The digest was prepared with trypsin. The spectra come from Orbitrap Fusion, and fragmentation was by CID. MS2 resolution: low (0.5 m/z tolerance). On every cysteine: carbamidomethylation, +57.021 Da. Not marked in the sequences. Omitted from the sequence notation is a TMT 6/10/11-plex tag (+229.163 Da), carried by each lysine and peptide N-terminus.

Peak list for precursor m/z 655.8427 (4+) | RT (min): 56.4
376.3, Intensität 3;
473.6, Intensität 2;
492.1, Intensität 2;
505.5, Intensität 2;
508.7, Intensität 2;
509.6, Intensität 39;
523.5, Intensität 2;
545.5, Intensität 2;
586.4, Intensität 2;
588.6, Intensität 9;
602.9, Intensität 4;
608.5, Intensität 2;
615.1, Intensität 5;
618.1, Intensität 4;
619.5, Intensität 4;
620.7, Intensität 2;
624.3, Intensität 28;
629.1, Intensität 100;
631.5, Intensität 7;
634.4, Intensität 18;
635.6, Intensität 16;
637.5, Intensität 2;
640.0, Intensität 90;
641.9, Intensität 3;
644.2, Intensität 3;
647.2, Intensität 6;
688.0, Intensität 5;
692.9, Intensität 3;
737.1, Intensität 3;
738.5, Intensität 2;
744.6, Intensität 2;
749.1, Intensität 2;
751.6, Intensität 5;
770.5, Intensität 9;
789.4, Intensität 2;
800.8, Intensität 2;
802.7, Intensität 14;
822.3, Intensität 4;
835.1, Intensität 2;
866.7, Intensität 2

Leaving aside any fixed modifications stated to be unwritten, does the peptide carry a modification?
Yes. Modification(s): oxidation on M7 and oxidation on M15.

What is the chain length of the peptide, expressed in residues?
Length: 20 residues.

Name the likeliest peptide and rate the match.
- SLDKDPM[+15.9949]LLSGTHVM[+15.9949]EGSGR, probability 0.99

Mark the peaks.
376.3 -> y4, 509.6 -> b5++, 545.5 -> b3, 624.3 -> y12++ or b13+++, 631.5 -> b7++, 634.4 -> y6-H2O, 688.0 -> b8++, 744.6 -> b9++, 751.6 -> y7, 802.7 -> y15++

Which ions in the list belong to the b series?
b3, b5, b7, b8 and b9.

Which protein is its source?
Plasma membrane calcium-transporting ATPase 4 (ATP2B4, P23634), residues 249 to 268.

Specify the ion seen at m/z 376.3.
m/z 376.3 represents y4, namely the last 4 residues (GSGR), charge 1+.

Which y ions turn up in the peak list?
y4, y7 and y15.